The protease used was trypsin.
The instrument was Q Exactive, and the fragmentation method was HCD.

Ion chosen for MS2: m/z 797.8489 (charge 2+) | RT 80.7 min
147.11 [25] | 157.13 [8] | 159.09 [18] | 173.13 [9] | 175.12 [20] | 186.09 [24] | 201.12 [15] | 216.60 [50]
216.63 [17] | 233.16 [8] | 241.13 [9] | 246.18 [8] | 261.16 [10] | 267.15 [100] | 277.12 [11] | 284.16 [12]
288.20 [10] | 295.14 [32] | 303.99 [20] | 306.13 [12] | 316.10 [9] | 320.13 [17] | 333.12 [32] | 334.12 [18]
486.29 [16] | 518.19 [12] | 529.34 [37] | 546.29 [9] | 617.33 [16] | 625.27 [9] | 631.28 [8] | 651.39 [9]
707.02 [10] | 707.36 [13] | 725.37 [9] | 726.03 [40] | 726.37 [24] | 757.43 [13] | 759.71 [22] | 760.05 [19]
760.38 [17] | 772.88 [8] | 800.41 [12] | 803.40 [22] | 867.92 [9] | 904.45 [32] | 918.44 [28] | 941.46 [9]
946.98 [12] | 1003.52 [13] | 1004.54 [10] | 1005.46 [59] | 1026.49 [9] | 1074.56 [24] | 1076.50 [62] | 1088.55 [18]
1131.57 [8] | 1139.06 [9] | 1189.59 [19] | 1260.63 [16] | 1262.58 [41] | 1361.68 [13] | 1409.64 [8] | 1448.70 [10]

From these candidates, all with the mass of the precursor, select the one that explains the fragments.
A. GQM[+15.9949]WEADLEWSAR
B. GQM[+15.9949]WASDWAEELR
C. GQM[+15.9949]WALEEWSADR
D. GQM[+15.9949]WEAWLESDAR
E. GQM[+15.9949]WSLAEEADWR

B, namely GQM[+15.9949]WASDWAEELR. The counts of b and y ions that match are 6 for A, 12 for B, 7 for C, 6 for D and 6 for E.

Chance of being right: 99%
Marked peaks: imm(W) (159.09); y_1 (175.12); b_2 (186.09); y_2 (288.20); b_3-NH3 (316.10); b_3 (333.12); y_4 (546.29); y_5 (617.33); y_6 (803.40); y_7 (918.44); y_8 (1005.46); y_9 (1076.50); y_10 (1262.58); y_11 (1409.64)